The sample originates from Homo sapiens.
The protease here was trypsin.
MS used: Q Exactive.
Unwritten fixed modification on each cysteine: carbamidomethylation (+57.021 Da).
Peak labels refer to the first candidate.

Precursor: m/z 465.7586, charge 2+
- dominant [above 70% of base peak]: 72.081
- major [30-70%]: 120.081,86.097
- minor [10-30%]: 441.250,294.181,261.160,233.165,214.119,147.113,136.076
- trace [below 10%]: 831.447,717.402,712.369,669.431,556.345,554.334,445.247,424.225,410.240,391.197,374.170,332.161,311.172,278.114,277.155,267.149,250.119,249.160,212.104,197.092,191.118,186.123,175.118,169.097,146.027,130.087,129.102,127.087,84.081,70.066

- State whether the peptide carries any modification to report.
  Yes, this peptide has oxidation on M7.

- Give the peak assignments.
  147.113 → y1 +K
391.197 → y3 +PM(+15.99)
717.402 → y6 +INV
831.447 → y7 +N
214.119 → b2 +VN
441.250 → b4 +IN
129.102 → y1-18
130.087 → y1-17
374.170 → y3-17
197.092 → b2-17
424.225 → b4-17
186.123 → a2
311.172 → int(NVP)
70.066 → imm(P)
72.081 → imm(V)
84.081 → imm(K-17)
86.097 → imm(L/I)

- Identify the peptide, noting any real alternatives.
  VNINVPM(+15.99)K
How sure: 99%

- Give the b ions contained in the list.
  b2 and b4.

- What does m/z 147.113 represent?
  The peak at m/z 147.113 is assigned to y1, which represents the last residue (K), charge 1+.

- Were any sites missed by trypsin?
  Missed sites: 0.